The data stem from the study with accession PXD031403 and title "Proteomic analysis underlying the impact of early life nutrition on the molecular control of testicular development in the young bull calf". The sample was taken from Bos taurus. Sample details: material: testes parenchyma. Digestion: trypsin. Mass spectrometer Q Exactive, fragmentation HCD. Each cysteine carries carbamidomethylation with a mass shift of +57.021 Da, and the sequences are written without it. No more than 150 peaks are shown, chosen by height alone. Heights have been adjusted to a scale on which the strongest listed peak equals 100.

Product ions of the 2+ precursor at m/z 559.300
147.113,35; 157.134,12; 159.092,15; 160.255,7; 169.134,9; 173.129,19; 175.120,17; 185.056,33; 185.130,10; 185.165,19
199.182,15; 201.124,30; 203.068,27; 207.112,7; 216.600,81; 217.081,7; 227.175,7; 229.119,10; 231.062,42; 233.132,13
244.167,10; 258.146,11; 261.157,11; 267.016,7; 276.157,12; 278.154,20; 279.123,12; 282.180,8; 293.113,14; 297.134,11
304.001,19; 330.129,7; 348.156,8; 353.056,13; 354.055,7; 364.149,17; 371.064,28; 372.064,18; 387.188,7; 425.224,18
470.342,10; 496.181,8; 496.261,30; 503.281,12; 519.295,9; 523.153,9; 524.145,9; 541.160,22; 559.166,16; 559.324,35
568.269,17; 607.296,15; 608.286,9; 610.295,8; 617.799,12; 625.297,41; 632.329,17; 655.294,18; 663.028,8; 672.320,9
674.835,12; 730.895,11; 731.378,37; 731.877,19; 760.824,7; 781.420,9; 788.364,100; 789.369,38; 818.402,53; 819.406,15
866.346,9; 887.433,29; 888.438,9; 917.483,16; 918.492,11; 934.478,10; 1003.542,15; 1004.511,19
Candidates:
  LSVWEEINK (99%)
Mods: none
Calculated mass: 1116.5815 Da
Matched intensity: 19%
Backbone bonds with an ion: 7 of 8
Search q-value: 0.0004
Source protein: Monocarboxylate transporter 2 (SLC16A7, Q2EF45)
Protein positions: 226-234
Taxon: Bos taurus
Ion assignments:
147.113,y1
159.092,W immonium
173.129,a2
201.124,b2
261.157,y2
282.180,b3-H2O
503.281,y4
632.329,y5
818.402,y6
819.406,y6 iso1
917.483,y7
918.492,y7 iso1
1004.511,y8
Probably co-isolated: DDVYEAFMK [z=2] - b2 231.062, y2 278.154, b3 330.129, y3 425.224, y4 496.261, y6 788.364, y7 887.433